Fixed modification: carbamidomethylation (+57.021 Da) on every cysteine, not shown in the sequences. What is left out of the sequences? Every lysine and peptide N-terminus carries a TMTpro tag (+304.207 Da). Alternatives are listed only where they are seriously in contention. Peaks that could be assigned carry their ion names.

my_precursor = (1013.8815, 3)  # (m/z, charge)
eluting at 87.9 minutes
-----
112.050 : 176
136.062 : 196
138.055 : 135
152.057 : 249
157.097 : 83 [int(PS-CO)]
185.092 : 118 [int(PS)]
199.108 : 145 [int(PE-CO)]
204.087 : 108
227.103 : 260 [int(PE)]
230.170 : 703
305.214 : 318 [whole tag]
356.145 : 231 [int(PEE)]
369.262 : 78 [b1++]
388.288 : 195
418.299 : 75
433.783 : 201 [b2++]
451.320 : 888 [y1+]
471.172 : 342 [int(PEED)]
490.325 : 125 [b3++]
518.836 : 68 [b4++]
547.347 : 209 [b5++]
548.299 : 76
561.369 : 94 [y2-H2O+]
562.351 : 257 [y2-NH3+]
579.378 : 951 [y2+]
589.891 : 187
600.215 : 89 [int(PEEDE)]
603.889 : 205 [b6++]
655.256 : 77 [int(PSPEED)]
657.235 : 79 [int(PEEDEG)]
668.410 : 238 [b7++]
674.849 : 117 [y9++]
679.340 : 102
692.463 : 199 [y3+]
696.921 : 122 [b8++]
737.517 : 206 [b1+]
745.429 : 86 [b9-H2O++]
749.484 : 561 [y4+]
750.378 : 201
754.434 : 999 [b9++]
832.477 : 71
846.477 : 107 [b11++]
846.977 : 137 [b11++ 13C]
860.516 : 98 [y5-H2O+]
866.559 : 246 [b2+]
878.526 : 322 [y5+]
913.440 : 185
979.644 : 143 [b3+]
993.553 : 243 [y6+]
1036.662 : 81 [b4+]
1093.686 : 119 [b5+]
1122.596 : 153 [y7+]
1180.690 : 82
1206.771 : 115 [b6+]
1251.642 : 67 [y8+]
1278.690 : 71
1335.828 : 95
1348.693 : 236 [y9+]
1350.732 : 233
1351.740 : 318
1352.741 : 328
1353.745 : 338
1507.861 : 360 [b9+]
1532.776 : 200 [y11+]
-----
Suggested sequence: KELGGLEGDPSPEEDEGIQK
Confidence: 99%
Chemical formula: C113[13C]21H218N26[15N]6O46; Precursor mass error: -0.1 ppm; Matched intensity: 71%; Protein: Protein canopy homolog 3 (CNPY3, Q9BT09); Protein's organism: Homo sapiens; Observed mass: 3038.623 Da; Residues whose order the peaks leave open: P10-S11

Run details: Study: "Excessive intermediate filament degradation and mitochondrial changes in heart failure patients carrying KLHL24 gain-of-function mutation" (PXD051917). Sample from Homo sapiens. Peptides were generated by digestion with trypsin. Recorded with HCD fragmentation (instrument: Orbitrap Exploris 480).